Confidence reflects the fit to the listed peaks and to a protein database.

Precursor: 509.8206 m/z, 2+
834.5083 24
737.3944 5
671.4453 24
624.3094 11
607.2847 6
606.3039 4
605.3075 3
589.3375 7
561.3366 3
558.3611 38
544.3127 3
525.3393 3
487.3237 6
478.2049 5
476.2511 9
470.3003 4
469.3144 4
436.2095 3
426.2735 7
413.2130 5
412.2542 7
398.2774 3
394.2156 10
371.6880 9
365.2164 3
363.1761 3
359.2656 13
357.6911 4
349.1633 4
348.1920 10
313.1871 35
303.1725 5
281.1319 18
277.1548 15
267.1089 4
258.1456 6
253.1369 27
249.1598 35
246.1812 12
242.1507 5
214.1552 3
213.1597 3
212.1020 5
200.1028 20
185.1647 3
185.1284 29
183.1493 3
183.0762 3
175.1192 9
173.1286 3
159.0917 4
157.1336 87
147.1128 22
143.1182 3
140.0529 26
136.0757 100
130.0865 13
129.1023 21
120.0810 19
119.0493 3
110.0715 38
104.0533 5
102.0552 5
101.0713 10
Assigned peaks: y1+ at 147.1128, y2+ at 246.1812, y3+ at 359.2656, y4+ at 487.3237, y5+ at 558.3611, y6+ at 671.4453, y7+ at 834.5083, b2+ at 185.1284, b3+ at 348.1920, y1-H2O+ at 129.1023, y1-NH3+ at 130.0865, y4-H2O+ at 469.3144, y4-NH3+ at 470.3003, a2+ at 157.1336, LV-CO internal at 185.1647, AQ internal at 200.1028, LV internal at 213.1597, QL-CO internal at 214.1552, QL internal at 242.1507, LY-CO internal at 249.1598, LY internal at 277.1548, IAQ internal at 313.1871, AQLV internal at 412.2542, IAQL internal at 426.2735, YIAQ internal at 476.2511, immonium Q at 101.0713, immonium Y at 136.0757
Best match: ALYIAQLVK
Estimated confidence: high, 99%
Alternatives: none found
Mods: none
Chemical formula: C49H83N11O12
Calculated monoisotopic mass: 1017.6223 Da
Precursor mass error: +4.3 ppm
Intensity explained: 67%
Peptide ends: one end was not made by the enzyme

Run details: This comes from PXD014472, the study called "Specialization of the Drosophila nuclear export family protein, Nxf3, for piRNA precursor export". The sample is from Drosophila melanogaster. The sample: strain: w1118; material: ovary; genotype: wild type (control); time: 3-5 days old; treatment: Nxf3 immunoprecipitation; extract: anti-Nxf3 immunoprecipitate, on-bead trypsin digest. Peptides were produced with trypsin as the protease. How were the spectra acquired? On Q Exactive HF, using HCD.